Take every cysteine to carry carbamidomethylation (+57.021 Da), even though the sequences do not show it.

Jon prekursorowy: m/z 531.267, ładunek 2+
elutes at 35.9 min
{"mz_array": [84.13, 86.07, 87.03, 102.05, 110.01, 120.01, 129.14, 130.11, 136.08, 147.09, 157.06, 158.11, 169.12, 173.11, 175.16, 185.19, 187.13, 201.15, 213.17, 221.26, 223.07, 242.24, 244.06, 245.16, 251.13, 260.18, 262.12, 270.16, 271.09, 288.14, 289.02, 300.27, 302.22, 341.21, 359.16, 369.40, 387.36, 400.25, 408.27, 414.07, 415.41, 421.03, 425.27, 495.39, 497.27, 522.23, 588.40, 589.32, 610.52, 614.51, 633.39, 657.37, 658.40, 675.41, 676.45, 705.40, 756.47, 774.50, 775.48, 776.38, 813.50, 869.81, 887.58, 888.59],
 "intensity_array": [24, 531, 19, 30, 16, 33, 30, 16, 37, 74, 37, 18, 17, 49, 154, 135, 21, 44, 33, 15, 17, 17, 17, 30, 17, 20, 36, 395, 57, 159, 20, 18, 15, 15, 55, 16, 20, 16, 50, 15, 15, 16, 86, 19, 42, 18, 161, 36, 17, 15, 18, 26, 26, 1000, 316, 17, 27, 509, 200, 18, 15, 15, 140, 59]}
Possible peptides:
1) SSLVSYYSR (confidence 99%)
Modifications: none; Explained intensity: 80%; Bonds covered: 6 of 8; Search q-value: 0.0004; Protein: Uncharacterized protein (TGME49_307020, A0A125YMY2); Position in protein: 73-81; Taxon: Toxoplasma gondii; Observed mass: 1060.519 Da; Residues whose order the peaks leave open: S8-R9
Identified fragments: 675.41 = y5, 86.07 = L/I immonium, 774.50 = y6, 270.16 = b3-H2O, 676.45 = y5 isotope, 775.48 = y6 isotope, 588.40 = y4, 288.14 = b3, 175.16 = b2 or y1, 887.58 = y7, 425.27 = y3, 147.09 = a2, 888.59 = y7 isotope, 408.27 = y3-NH3, 136.08 = Y immonium, 157.06 = b2-H2O, 589.32 = y4 isotope, 262.12 = y2, 245.16 = y2-NH3, 756.47 = y6-H2O, 658.40 = y5-NH3, 657.37 = y5-H2O, 260.18 = a3

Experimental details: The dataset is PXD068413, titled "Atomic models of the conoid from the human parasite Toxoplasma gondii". Organism(s): Toxoplasma gondii. The peptides result from digestion with trypsin. Measured on Orbitrap Eclipse. The fragment scans are low resolution (about ±0.5 m/z).